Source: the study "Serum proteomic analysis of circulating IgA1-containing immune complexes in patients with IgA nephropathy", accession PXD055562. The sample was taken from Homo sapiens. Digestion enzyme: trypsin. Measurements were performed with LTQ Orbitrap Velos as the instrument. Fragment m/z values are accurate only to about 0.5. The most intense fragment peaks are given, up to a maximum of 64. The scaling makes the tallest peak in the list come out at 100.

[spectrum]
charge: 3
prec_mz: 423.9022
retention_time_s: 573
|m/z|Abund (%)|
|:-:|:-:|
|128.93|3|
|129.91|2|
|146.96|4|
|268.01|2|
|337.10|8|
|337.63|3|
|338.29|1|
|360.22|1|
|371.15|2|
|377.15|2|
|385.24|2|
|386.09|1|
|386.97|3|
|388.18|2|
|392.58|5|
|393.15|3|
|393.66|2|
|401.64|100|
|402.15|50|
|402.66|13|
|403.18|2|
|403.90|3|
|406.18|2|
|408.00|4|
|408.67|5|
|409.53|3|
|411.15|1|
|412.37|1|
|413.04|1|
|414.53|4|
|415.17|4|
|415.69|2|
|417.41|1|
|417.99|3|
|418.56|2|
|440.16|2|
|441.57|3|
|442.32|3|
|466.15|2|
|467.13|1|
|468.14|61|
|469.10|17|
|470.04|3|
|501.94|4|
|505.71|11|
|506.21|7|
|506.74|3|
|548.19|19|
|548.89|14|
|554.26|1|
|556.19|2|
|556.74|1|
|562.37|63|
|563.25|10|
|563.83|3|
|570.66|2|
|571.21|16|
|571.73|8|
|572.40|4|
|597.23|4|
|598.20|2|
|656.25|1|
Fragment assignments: 146.96 is y1 +K; 337.10 is y5++; 401.64 is y6++ +Q; 571.21 is y10++; 597.23 is b6; 377.15 is b7++ +R; 505.71 is b9++ +EK; 562.37 is b10++ +L; 598.20 is b6 isotope
Putative peptide: QGADPQREKLK, probability 0.60; alternatively KGDKAPGGGGANLK, probability 0.05; alternatively none of these, probability 0.35
The evidence is split between these peptides.